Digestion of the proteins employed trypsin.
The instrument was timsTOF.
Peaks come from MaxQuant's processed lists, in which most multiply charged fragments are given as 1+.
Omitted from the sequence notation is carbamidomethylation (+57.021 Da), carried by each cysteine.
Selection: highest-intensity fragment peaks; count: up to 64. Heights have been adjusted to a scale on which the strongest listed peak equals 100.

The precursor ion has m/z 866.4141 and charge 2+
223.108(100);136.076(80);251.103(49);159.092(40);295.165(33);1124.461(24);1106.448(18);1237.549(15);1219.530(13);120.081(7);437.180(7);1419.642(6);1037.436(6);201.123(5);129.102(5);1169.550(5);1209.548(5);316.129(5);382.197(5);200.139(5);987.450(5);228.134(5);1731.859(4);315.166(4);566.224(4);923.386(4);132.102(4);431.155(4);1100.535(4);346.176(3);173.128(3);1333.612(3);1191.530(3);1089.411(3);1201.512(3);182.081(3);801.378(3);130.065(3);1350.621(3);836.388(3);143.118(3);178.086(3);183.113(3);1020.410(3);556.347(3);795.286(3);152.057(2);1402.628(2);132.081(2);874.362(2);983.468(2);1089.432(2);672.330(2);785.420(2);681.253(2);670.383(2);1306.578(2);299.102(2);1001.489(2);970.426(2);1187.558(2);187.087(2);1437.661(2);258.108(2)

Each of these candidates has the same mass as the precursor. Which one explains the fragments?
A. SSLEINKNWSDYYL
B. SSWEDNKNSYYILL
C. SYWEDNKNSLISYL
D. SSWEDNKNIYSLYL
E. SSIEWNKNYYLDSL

The peptide is SYWEDNKNSLISYL (C). b and y ions with a match: 3 for A, 1 for B, 14 for C, 4 for D and 1 for E.

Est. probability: 99%
Annotation: 132.102 [y1], 136.076 [imm. Y], 159.092 [imm. W], 173.128 [internal-SL-CO], 183.113 [internal-SL-H2O], 201.123 [internal-SL], 223.108 [a2], 251.103 [b2], 295.165 [y2], 315.166 [internal-NSL], 316.129 [internal-WE], 382.197 [y3], 431.155 [internal-WED], 437.180 [b3], 566.224 [b4], 681.253 [b5], 795.286 [b6], 923.386 [b7], 1020.410 [b8-NH3], 1037.436 [b8], 1106.448 [b9-H2O], 1124.461 [b9], 1209.548 [a10], 1219.530 [b10-H2O], 1237.549 [b10], 1333.612 [b11-NH3], 1350.621 [b11], 1419.642 [b12-H2O], 1437.661 [b12]